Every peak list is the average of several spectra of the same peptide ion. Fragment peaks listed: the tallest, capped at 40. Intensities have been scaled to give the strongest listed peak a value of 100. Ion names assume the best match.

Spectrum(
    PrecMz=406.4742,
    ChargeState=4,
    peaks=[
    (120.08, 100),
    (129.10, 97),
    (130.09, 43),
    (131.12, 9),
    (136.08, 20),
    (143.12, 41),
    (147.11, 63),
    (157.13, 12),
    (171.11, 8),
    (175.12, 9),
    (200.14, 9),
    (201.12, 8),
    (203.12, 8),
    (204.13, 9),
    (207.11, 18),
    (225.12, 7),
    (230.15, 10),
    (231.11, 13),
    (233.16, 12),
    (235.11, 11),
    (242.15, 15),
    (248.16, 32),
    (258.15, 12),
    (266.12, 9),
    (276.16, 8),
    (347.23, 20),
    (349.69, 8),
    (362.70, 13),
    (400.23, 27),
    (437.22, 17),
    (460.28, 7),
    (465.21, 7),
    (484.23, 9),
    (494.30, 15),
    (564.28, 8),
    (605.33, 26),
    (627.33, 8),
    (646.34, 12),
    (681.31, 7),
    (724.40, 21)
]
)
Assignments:
y1+	147.11
y2+	276.16
y4+	460.28
y6+	646.34
y11++	627.33
b2+	171.11
b3+	242.15
y1-H2O+	129.10
y1-NH3+	130.09
y2-H2O+	258.15
a2+	143.12
internal-HIAD	437.22
Potential peptides:
1. AVAKVEEHIADALEK, probability 99%
PTMs: none; Molecular formula: C71H119N19O24; Calculated mass: 1621.8675 Da; Backbone bonds with an ion: 7 of 14; Species: Escherichia coli; Order not fixed by the main ion series: A1-V2, V5-I9, A10-D11, A12-L13

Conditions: The analysed material came from Escherichia coli. The data were collected using HCD fragmentation.